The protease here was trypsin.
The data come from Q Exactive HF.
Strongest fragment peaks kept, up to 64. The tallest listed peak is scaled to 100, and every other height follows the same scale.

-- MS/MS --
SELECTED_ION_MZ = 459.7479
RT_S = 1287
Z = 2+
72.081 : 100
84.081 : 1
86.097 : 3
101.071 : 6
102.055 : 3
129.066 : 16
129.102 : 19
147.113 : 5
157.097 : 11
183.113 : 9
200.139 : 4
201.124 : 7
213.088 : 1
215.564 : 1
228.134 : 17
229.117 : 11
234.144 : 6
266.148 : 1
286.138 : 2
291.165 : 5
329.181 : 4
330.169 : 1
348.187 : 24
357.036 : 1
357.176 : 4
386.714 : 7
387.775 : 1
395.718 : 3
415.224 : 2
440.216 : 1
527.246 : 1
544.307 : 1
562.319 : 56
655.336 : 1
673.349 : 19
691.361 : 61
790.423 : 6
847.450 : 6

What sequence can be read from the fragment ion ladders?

With a charge of 2+, the precursor at m/z 459.7479 amounts to 917.481 Da as a neutral molecule.

y series, read from the C-terminus, starting from water plus a proton (19.018):
y1 147.113: +128.095 = K
y2 234.144: +87.031 = S
y3 291.165: +57.021 = G
y4 348.187: +57.022 = G
y6 562.319: +214.132 = a gap that fits L/I + T (order open)
y7 691.361: +129.042 = E
y8 790.423: +99.062 = V
y9 847.450: +57.027 = G
Mass difference, last y ion to MH+: 71.04 = A

Series: b; read from: N-terminus; start: a proton (1.007):
b ion 129.066: +128.059 = a gap that fits Q, or A + G (order open)
b ion 228.134: +99.068 = V
b ion 357.176: +129.042 = E

That gives AGVE[214.132 Da]GGSK; these steps do not settle the rest.

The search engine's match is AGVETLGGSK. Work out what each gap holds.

214.132 = TL (calculated 214.132)
Peptide mass: 917.482 Da (calculated).

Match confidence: almost certain, 99%
Interpreted peaks: 72.081 immonium V | 84.081 immonium K-NH3 | 86.097 immonium L/I | 101.071 a_2 | 102.055 immonium E | 129.066 b_2 | 129.102 y_1-H2O | 147.113 y_1 | 157.097 int. GV | 200.139 a_3 | 201.124 int. VE-CO | 228.134 b_3 | 229.117 int. VE | 234.144 y_2 | 286.138 int. GVE | 291.165 y_3 | 329.181 a_4 | 348.187 y_4 | 357.176 b_4 | 386.714 y_8-H2O 2+ | 395.718 y_8 2+ | 415.224 y_9-H2O 2+ | 440.216 b_5-H2O | 544.307 y_6-H2O | 562.319 y_6 | 673.349 y_7-H2O | 691.361 y_7 | 790.423 y_8 | 847.450 y_9